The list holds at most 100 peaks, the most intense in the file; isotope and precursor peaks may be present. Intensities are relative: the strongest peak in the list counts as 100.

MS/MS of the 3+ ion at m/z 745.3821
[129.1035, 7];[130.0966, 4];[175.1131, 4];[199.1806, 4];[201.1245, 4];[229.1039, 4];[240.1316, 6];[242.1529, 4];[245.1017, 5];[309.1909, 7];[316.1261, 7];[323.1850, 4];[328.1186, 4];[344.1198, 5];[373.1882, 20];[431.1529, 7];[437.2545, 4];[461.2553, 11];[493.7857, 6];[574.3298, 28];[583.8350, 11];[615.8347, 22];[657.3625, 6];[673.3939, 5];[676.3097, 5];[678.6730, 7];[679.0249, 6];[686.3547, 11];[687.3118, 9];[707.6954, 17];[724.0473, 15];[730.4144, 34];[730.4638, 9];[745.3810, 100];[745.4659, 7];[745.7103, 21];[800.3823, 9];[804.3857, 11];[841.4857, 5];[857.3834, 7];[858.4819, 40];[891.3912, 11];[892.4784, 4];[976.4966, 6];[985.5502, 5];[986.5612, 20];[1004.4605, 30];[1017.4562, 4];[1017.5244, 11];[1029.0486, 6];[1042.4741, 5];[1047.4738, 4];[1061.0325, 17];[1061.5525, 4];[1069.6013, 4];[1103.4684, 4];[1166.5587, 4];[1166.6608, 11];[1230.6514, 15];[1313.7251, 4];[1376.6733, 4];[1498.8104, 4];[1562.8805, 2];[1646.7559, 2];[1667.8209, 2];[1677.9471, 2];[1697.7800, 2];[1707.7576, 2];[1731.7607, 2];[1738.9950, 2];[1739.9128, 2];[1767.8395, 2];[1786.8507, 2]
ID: ISGGNDKQGFPM(+15.99)KQGVLTQGR (0.99)
PTMs: oxidation on M12 | Molecular formula: C94H156N30O31S | Mass error: -1.3 ppm | Matched intensity: 67% | Bonds covered: 10 of 20 | Residues the ladder does not order: G3-Q8, G9-F10, P11-M12, T18-R21
Matched peaks: 201.1245 b2 | 240.1316 b3-H2O | 316.1261 int. SGGN | 344.1198 int. GGND | 373.1882 int. PM(+15.99)K | 461.2553 y4 | 493.7857 y9++ | 574.3298 y5 | 583.8350 y11-CH4SO++ | 615.8347 y11++ | 673.3939 y6 | 678.6730 y19+++ | 724.0473 parent-CH4SO+++ | 730.4144 y7 | 745.3810 parent+++ | 745.7103 parent+++ isotope | 800.3823 b8 | 858.4819 y8 | 986.5612 y9 | 1004.4605 b10 | 1017.5244 y19++ | 1061.0325 y20++ | 1166.6608 y11-CH4SO | 1230.6514 y11 | 1313.7251 y12-CH4SO | 1376.6733 b13 | 1498.8104 y14-CH4SO

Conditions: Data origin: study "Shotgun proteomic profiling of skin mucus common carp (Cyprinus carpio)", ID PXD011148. The sample was sourced from Cyprinus carpio. Experimental condition: material: skin mucus; treatment: non-exposed control; group: non-exposed control. The sample was digested using trypsin. Data were collected on TripleTOF 5600.